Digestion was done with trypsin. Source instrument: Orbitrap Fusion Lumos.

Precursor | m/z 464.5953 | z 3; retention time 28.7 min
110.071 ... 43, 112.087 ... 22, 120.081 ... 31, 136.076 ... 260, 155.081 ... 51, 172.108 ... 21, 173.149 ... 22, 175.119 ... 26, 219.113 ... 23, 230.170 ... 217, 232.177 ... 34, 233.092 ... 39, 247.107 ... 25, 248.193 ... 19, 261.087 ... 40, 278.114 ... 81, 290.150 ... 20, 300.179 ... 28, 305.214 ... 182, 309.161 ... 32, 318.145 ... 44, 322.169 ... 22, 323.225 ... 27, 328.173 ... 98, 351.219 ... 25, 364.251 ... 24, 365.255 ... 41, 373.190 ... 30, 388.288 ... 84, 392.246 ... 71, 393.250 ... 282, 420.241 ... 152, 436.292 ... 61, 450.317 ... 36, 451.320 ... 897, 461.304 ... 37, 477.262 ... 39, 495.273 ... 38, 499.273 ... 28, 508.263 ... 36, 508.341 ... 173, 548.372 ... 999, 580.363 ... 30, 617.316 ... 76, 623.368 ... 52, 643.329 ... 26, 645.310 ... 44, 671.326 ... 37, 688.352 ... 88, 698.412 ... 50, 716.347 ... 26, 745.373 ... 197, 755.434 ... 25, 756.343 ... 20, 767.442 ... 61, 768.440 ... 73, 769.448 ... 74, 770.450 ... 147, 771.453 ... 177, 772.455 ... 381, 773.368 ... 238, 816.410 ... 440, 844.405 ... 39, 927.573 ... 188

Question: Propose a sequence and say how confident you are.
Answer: GNRPGYAGAPK(+304.21), 99%

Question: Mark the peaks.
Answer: 451.320 (y1 +K(+304.21)); 548.372 (y2 +P); 328.173 (b3 +GNR); 645.310 (b6 +PGY); 716.347 (b7 +A); 773.368 (b8 +G); 844.405 (b9 +A); 756.343 (b8-NH3); 300.179 (a3); 617.316 (a6); 688.352 (a7); 745.373 (a8); 816.410 (a9); 318.145 (PGY internal); 112.087 (imm R-NH3); 136.076 (imm Y); 305.214 (intact tag)

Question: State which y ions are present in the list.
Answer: y1 and y2.

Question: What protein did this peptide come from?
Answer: Lupus La protein homolog (Ssb, P32067), residues 357 to 367.